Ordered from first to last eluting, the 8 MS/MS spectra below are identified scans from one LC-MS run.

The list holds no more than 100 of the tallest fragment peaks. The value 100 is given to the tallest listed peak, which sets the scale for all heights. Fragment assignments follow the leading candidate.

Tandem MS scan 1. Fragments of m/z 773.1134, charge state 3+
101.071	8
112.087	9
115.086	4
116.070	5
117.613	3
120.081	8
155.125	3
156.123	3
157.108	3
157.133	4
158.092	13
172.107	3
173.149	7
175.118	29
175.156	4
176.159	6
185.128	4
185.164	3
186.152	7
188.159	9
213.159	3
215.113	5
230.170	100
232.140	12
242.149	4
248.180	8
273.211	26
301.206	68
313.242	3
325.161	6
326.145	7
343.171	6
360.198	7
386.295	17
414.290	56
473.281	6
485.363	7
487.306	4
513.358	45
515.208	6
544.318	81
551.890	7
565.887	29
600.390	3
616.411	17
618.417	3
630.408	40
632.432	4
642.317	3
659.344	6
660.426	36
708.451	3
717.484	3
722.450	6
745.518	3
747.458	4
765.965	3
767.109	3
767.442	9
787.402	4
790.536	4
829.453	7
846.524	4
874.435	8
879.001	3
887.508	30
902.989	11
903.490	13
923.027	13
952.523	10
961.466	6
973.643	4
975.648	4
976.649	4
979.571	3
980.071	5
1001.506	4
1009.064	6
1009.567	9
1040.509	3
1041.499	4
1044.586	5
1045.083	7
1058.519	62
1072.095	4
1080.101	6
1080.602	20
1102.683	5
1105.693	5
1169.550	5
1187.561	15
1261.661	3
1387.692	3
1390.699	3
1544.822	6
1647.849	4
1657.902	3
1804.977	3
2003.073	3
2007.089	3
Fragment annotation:
  230.170 intact tag
  544.318 y5
  301.206 b1
  1058.519 y10
  414.290 b2
  513.358 b3
  630.408 b7^2
  660.426 b4
  887.508 b12^2
  175.118 y1
  565.887 b6^2
  273.211 a1
  386.295 a2
  1187.561 y11
  158.092 y1-17
  923.027 b13^2
  903.490 y14^2 iso1
  232.140 y2
  902.989 y14^2
  952.523 y15^2
  767.442 precursor-17^3
  1009.567 y16^2 iso1
  112.087 R-17 immonium
  101.071 Q immonium
  120.081 F immonium
  874.435 y8
  485.363 a3
  360.198 y3
  829.453 y13^2
  343.171 y3-17
  515.208 int. PSSQD
  722.450 b9^2
  473.281 y4
  1009.064 y16^2
  659.344 y6
  1544.822 y12
  961.466 y9
  980.071 b14^2 iso1
  215.113 y2-17
  1169.550 y11-18
  1041.499 y10-17
  242.149 int. LQ
  632.432 a4
  487.306 int. K(tmt)E
  747.458 int. FIK(tmt)E
  185.128 int. AL
  157.133 int. AL-28
  787.402 y7
  1040.509 y10-18
  979.571 b14^2
  879.001 b12-17^2
  213.159 int. IV
  765.965 b10^2
  157.108 y1-18
  185.164 int. IV-28
  600.390 int. IK(tmt)E
  767.109 precursor-18^3
  618.417 int. FIK(tmt)
  642.317 y6-17
  1657.902 y13
  717.484 int. VFIK(tmt)
  1804.977 y14
Potential peptides: {"(tmt)-AIVFIK(tmt)EPSSQDALQGR": "very strong, 99%"}
Elemental formula: C98[13C]8H175N25[15N]2O30
Bonds covered: 16 of 16
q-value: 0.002
Order not fixed by the main ion series: none

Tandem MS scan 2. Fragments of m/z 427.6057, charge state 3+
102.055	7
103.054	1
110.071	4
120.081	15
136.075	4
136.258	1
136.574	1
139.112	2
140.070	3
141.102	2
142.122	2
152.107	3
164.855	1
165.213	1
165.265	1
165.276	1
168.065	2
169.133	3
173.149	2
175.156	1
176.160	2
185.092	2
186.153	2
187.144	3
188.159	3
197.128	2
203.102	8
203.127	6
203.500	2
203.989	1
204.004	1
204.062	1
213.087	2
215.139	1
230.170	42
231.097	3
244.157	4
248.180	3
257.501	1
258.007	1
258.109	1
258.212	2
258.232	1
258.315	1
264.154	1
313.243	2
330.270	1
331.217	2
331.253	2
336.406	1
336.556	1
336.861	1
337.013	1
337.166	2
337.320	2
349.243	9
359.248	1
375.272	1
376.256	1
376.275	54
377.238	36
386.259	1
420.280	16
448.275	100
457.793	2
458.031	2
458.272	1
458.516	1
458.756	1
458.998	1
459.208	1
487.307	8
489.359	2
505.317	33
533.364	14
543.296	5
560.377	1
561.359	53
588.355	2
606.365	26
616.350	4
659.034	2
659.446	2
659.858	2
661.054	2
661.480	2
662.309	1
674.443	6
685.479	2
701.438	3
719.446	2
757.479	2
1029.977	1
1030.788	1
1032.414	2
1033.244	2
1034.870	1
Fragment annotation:
  448.275 b2
  376.275 y1
  561.359 b3
  230.170 intact tag
  377.238 b1
  505.317 y2
  606.365 y3
  420.280 a2
  120.081 F immonium
  533.364 a3
  349.243 a1
  487.307 y2-18
  203.102 int. TE-28
  102.055 E immonium
  674.443 b4
  244.157 y2-18^2
  187.144 int. LT-28
  701.438 y4-18
  231.097 int. TE
  588.355 y3-18
  757.479 b5-18
  719.446 y4
  197.128 int. LT-18
  213.087 int. TE-18
  359.248 y1-17
  215.139 int. LT
Potential peptides: {"(tmt)-FAILTEK(tmt) at M+1": "very strong, 99%"}
Elemental formula: C55[13C]8H104N10[15N]2O15
Bonds covered: 6 of 6
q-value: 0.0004
Order not fixed by the main ion series: none

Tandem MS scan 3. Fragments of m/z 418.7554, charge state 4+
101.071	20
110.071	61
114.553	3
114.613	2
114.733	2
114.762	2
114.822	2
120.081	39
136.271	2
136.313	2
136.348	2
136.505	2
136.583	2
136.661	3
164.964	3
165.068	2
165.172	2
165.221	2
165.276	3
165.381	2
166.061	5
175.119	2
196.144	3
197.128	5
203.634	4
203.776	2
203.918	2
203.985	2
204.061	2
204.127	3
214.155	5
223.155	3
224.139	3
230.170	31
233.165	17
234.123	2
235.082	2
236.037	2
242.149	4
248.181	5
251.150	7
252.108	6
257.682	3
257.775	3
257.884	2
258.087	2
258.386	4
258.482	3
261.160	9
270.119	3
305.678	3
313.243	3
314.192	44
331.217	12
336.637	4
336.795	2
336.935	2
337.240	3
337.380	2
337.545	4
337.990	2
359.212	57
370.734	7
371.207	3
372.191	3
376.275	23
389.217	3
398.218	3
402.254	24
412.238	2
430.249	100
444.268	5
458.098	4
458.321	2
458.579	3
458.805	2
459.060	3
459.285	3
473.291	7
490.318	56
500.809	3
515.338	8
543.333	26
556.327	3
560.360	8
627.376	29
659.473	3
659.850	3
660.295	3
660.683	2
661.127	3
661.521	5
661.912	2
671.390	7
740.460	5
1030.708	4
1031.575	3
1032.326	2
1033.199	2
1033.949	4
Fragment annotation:
  430.249 b2
  110.071 H immonium
  359.212 b1
  490.318 y2
  314.192 y3^2
  120.081 F immonium
  230.170 intact tag
  627.376 y3
  543.333 b3
  402.254 a2
  376.275 y1
  101.071 Q immonium
  233.165 int. LF-28
  331.217 a1
  261.160 int. LF
  515.338 a3
  251.150 int. IH
  370.734 y4^2
  671.390 b4
  473.291 y2-17
  252.108 int. HN
  444.268 y5^2
  214.155 int. LQ-28
  740.460 y4
  242.149 int. LQ
  500.809 y6^2
  389.217 int. QLF
  305.678 y3-17^2
  223.155 int. IH-28
  556.327 y7-17^2
  398.218 int. FIH
  412.238 b2-18
Potential peptides: {"(tmt)-EALQLFIHNK(tmt) at M+1": "very strong, 99%"}
Elemental formula: C72[13C]8H129N17[15N]2O19
Bonds covered: 9 of 9
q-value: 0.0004
Order not fixed by the main ion series: none

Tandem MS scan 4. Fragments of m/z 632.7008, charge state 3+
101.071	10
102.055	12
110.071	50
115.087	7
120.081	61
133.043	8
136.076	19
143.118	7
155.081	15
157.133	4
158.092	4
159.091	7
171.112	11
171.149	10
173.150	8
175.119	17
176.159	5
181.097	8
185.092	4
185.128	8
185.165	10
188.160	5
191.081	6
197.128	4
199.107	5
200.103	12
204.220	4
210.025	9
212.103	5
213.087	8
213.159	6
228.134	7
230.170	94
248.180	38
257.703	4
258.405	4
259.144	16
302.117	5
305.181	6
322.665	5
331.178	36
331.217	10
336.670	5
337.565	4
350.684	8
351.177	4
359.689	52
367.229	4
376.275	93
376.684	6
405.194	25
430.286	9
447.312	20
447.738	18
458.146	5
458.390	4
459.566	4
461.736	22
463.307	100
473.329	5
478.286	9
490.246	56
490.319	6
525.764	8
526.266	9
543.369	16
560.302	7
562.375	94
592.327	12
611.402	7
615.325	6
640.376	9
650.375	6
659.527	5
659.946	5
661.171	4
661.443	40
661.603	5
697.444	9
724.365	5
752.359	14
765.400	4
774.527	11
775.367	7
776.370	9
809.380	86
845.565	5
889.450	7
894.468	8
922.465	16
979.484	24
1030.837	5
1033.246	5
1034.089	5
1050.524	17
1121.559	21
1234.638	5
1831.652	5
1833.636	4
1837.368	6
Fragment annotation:
  463.307 y2
  230.170 intact tag
  562.375 y3
  376.275 y1
  809.380 b5
  120.081 F immonium
  661.443 y4
  979.484 b7
  1121.559 b9
  1050.524 b8
  922.465 b6
  752.359 b4
  592.327 b3
  200.103 int. GAA
  774.527 y5
  331.217 b1
  478.286 b2
  133.043 C(cam) immonium
  894.468 a6
  228.134 int. GIG
  1234.638 b10
  845.565 y6
  724.365 a4
Potential peptides: {"(tmt)-TFNC(cam)GIGAALVVSK(tmt) at M+1": "very strong, 99%"}
Elemental formula: C79[13C]8H145N19[15N]2O23S
Bonds covered: 13 of 13
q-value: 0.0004
Order not fixed by the main ion series: none

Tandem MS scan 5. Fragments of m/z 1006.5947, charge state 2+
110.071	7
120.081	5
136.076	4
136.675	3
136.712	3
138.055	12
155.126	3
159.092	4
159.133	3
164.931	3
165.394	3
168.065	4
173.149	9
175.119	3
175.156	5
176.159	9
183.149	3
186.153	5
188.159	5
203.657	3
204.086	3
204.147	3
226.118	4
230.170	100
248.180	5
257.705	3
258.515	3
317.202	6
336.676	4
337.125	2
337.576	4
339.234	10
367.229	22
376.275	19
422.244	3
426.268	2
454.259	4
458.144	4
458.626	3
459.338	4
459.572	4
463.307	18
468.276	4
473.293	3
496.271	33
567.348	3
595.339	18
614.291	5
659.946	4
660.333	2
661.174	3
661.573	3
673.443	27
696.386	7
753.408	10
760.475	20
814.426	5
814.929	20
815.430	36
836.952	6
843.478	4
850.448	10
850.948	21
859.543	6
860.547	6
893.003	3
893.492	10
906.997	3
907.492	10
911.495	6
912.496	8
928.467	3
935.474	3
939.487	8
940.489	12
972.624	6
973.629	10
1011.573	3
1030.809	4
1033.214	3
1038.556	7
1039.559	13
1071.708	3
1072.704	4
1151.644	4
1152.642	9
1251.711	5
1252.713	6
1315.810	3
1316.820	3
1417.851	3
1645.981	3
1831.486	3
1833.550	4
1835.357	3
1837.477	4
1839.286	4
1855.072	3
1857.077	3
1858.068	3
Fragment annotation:
  230.170 intact tag
  496.271 b2
  673.443 y4
  367.229 b1
  760.475 y5
  376.275 y1
  463.307 y2
  595.339 b3
  1039.559 b7 iso1
  940.489 b6 iso1
  339.234 a1
  973.629 y7 iso1
  753.408 b5
  1152.642 b8 iso1
  939.487 b6
  912.496 a6 iso1
  1038.556 b7
  110.071 H immonium
  696.386 b4
  911.495 a6
  860.547 y6 iso1
  859.543 y6
  972.624 y7
  468.276 a2
  159.092 W immonium
  1151.644 b8
  567.348 a3
Potential peptides: {"(tmt)-HEVTGWVLVSPLSK(tmt) at M+2": "very strong, 99%"}
Elemental formula: C88[13C]8H154N20[15N]2O24
Bonds covered: 12 of 13
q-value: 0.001
Order not fixed by the main ion series: P11-L12

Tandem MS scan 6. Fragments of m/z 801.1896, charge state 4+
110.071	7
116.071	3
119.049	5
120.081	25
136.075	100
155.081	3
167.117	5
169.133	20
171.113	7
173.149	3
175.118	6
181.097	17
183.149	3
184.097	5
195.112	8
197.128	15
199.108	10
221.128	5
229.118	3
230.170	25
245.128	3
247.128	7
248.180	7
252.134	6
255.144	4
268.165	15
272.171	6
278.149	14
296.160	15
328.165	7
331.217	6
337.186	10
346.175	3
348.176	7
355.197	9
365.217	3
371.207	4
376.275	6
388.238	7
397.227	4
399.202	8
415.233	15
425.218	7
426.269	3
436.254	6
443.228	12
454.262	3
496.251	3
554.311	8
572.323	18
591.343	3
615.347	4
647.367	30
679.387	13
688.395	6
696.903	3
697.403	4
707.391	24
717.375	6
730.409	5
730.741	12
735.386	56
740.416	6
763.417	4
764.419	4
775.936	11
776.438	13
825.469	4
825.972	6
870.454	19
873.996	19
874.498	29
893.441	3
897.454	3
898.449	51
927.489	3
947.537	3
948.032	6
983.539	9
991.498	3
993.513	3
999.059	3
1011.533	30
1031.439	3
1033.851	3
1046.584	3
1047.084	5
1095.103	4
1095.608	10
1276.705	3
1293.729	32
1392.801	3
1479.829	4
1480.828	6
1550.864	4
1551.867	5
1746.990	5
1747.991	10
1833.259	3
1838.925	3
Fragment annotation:
  136.075 Y immonium
  735.386 b5
  898.449 b6
  1293.729 y10
  1011.533 b7
  647.367 y10^2
  874.498 y15^2 iso1
  230.170 intact tag
  120.081 F immonium
  707.391 a5
  169.133 int. PV-28
  873.996 y15^2
  870.454 a6
  572.323 b4
  181.097 int. PT-18
  197.128 int. PV
  268.165 int. PVA
  415.233 int. FPVA
  296.160 int. PPT
  278.149 int. PPT-18
  776.438 y13^2 iso1
  679.387 y7
  443.228 int. PPTF
  730.741 y19^3 iso1
  775.936 y13^2
  1747.991 y15 iso1
  199.108 int. PT
  1095.608 y19^2 iso1
  355.197 int. PVAS
  983.539 a7
  195.112 int. PP
  554.311 b4-18
  171.113 int. VA
  328.165 int. PTF-18
  388.238 b2
  272.171 y2
  331.217 b1
  1480.828 y12 iso1
  948.032 y16^2 iso1
  740.416 y12^2
  717.375 b5-18
  825.972 y14^2 iso1
  175.118 y1
  688.395 y11-17^2
  730.409 y19^3
  1746.990 y15
  1047.084 y18^2 iso1
  167.117 int. PP-28
  1551.867 y13 iso1
  1479.829 y12
  825.469 y14^2
  255.144 y2-17
  1095.103 y19^2
  697.403 y11^2 iso1
  615.347 int. PC(cam)K(tmt)
  1550.864 y13
  245.128 int. FP
  346.175 int. PTF
  155.081 int. GP
  993.513 b7-18
  1046.584 y18^2
  947.537 y16^2
  696.903 y11^2
  1276.705 y10-17
  454.262 int. PVASV
  1392.801 y11
Potential peptides: {"(tmt)-TGPSYYLPPTFPVASVPC(cam)K(tmt)PGGPVPR at M+2": "very strong, 99%"}
Elemental formula: C144[13C]8H233N33[15N]2O38S
Bonds covered: 17 of 25
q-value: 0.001
Order not fixed by the main ion series: P3-S4, P9-T10, P17-K19, P20-V24

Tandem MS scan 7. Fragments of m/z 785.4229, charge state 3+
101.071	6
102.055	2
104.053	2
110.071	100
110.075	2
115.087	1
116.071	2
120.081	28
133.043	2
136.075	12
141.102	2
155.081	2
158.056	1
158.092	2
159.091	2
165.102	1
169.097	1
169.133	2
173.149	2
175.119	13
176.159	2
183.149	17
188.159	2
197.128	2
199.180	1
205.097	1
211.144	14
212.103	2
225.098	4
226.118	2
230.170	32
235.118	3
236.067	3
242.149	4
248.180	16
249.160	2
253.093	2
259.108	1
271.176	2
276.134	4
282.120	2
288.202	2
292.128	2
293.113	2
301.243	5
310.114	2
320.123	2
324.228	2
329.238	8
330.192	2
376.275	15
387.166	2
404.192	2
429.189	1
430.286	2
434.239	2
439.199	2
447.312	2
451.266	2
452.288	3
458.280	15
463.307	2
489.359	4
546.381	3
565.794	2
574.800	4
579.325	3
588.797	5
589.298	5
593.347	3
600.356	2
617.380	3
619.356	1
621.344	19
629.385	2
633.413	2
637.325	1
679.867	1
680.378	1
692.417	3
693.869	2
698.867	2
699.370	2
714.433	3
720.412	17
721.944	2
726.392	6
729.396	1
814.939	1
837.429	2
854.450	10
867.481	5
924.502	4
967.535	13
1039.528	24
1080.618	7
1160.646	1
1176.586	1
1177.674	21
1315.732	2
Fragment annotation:
  110.071 H immonium
  230.170 intact tag
  120.081 F immonium
  1039.528 b7
  1177.674 y9
  621.344 b3
  720.412 b4
  183.149 int. PL-28
  458.280 b2
  211.144 int. PL
  175.119 y1
  967.535 y7
  136.075 Y immonium
  854.450 y6
  329.238 b1
  1080.618 y8
  101.071 Q immonium
  726.392 y5
  301.243 a1
  589.298 b8^2 iso1
  588.797 b8^2
  867.481 b5
  225.098 int. DH-28
  242.149 int. IQ
  276.134 int. QF
  924.502 b6
  593.347 a3
  235.118 int. HP
  692.417 a4
  579.325 y4
  452.288 int. PLIQ
  320.123 int. FGD
  102.055 E immonium
  324.228 int. PLI
  837.429 y6-17
  158.092 y1-17
  451.266 y3
  271.176 y2-17
  430.286 a2
  253.093 int. DH
  693.869 b10^2
  404.192 int. QFQ
  310.114 int. GDH
  293.113 int. EY
  434.239 y3-17
  288.202 y2
  439.199 int. FQY
  292.128 int. QY
  637.325 b9^2
  205.097 int. FG
  1160.646 y9-17
  1176.586 b8
Potential peptides: {"(tmt)-VEYVFGDHPLIQFQYIR at M+1": "very strong, 99%"}
Elemental formula: C110[13C]4H166N25[15N]O28
Bonds covered: 16 of 16
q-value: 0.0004
Order not fixed by the main ion series: none

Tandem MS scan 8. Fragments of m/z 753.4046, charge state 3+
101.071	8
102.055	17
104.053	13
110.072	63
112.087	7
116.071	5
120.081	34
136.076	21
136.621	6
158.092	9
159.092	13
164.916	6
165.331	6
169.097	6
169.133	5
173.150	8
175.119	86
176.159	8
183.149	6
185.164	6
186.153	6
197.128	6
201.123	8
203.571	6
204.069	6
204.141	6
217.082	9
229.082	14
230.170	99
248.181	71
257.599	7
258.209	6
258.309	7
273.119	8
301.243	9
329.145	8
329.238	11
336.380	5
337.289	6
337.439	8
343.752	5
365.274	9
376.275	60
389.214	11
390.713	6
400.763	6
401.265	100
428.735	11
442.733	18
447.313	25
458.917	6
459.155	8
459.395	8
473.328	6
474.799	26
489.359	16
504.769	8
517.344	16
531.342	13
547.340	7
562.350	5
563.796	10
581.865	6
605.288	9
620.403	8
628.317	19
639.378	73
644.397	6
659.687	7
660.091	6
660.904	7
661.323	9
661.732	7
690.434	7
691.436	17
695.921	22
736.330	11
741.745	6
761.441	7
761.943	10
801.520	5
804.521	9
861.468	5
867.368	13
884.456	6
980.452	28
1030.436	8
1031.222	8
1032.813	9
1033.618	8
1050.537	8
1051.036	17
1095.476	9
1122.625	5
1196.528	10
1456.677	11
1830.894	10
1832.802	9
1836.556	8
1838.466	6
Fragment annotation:
  401.265 b3^2
  230.170 intact tag
  175.119 y1
  639.378 b7^2
  120.081 F immonium
  980.452 y8
  474.799 b4^2
  695.921 b8^2
  102.055 E immonium
  531.342 b5^2
  104.053 M immonium
  867.368 y7
  1456.677 y12
  329.238 b1
  736.330 y6
  389.214 y3
  1196.528 y10
  761.943 b9^2 iso1
  158.092 y1-17
  605.288 y5
  301.243 a1
  1095.476 y9
  273.119 y2-17
  761.441 b9^2
  112.087 R-17 immonium
  581.865 b6^2
  861.468 b11-18^2
  343.752 b2^2
  801.520 b3
Potential peptides: {"(tmt)-VK(tmt)DFLTDLMMSEVDR at M+1": "very strong, 99%"}
Elemental formula: C93[13C]8H167N21[15N]2O30S2
Bonds covered: 12 of 14
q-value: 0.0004
Order not fixed by the main ion series: S11-E12, V13-D14

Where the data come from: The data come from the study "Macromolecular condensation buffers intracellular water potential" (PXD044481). Organism(s): Mus musculus. Sample conditions: material: primary lung fibroblasts; tmt channels: control, hypoosmotic, hyperosmotic, low temperature, high temperature (duplicates) mixed in one run. Enzyme used for proteolysis: trypsin. Precursors were fragmented using HCD; instrument: Q Exactive.